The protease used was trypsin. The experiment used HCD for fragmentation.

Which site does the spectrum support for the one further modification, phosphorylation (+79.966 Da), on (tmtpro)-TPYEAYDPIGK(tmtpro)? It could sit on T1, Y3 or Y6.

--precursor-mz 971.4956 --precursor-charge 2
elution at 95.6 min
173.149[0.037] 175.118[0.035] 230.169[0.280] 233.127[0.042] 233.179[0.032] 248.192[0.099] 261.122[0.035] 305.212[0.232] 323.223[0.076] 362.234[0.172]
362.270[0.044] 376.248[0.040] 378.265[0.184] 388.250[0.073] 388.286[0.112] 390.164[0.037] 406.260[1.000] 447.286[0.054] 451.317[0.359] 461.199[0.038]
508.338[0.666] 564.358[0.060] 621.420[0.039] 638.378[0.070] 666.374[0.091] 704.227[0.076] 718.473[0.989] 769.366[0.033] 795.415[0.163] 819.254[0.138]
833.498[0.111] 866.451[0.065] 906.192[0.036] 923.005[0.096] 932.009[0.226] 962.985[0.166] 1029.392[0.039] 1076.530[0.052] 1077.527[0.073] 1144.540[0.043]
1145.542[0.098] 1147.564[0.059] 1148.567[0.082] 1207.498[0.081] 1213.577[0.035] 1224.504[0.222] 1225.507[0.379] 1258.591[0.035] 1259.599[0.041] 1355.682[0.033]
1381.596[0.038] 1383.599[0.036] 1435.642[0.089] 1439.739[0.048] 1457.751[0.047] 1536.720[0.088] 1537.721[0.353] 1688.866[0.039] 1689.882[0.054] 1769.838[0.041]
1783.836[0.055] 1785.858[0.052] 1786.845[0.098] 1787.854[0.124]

On the basis of b3 at 666.374, b4 at 795.415 and b5 at 866.451, the site that fits is Y6, not Y3. The ion evidence from b1 at 406.260, b3 at 666.374 and b4 at 795.415 matches a modified Y6 and not a modification on T1. It sits on Y6: (tmtpro)-TPYEAY(ph)DPIGK(tmtpro).

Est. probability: 99%
Labelled peaks: 451.32 is y1, 508.34 is y2, 621.42 is y3, 718.47 is y4, 833.50 is y5, 1076.53 is y6, 1147.56 is y7, 1536.72 is y10, 406.26 is b1, 666.37 is b3, 795.42 is b4, 866.45 is b5, 1224.50 is b7, 1258.59 is y8-18, 378.27 is a1, 638.38 is a3, 962.99 is precursor-17^2, 233.13 is int PY-28, 261.12 is int PY, 390.16 is int PYE, 461.20 is int PYEA, 704.23 is int PYEAY(ph), 819.25 is int PYEAY(ph)D, 305.21 is intact tag, 1148.57 is y7 iso1, 1259.60 is y8-18 iso1